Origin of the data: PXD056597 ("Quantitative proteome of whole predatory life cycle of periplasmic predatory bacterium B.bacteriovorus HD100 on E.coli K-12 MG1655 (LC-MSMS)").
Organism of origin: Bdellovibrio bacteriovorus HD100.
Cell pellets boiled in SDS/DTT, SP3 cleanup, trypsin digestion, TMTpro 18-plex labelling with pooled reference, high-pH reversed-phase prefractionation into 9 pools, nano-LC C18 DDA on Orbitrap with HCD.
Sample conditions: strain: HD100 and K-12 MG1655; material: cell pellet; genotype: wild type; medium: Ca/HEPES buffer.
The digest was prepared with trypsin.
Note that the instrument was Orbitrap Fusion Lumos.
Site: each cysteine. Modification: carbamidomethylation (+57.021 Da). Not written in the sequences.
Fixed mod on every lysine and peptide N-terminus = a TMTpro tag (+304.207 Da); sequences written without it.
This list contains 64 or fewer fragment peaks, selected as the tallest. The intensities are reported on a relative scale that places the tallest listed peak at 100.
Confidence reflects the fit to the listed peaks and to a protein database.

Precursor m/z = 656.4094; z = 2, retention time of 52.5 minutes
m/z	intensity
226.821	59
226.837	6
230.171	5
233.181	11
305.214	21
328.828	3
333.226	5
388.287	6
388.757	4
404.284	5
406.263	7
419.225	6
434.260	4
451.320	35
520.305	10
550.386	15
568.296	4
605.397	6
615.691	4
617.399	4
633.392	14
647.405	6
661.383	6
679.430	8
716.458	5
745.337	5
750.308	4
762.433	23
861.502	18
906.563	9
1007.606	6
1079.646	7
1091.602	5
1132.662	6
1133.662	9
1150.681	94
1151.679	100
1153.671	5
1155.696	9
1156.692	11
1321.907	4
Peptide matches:
#1 TGGLEVK 95%
Elemental formula: C46[13C]14H104N10[15N]4O17 | Monoisotopic mass: 1310.8055 Da | Error: -1.0 ppm | Matched intensity: 30% | Bond coverage: 5 of 6 | Protein: Cytochrome c domain-containing protein (Bd2327, Q6MKQ8) | Residues: 30-36 | Organism: Bdellovibrio bacteriovorus | Order not shown by the fragments: none
Ions assigned:
226.821	59	unassigned
226.837	6	unassigned
230.171	5	unassigned
233.181	11	unassigned
305.214	21	tag ion
328.828	3	unassigned
333.226	5	unassigned
388.287	6	unassigned
388.757	4	unassigned
404.284	5	unassigned
406.263	7	b1
419.225	6	unassigned
434.260	4	unassigned
451.320	35	y1
520.305	10	b3
550.386	15	y2
568.296	4	unassigned
605.397	6	a4
615.691	4	unassigned
617.399	4	unassigned
633.392	14	b4
647.405	6	prec-H2O(2+)
661.383	6	unassigned
679.430	8	y3
716.458	5	unassigned
745.337	5	unassigned
750.308	4	unassigned
762.433	23	b5
861.502	18	b6
906.563	9	y6
1007.606	6	unassigned
1079.646	7	unassigned
1091.602	5	unassigned
1132.662	6	unassigned
1133.662	9	unassigned
1150.681	94	unassigned
1151.679	100	unassigned
1153.671	5	unassigned
1155.696	9	unassigned
1156.692	11	unassigned
1321.907	4	unassigned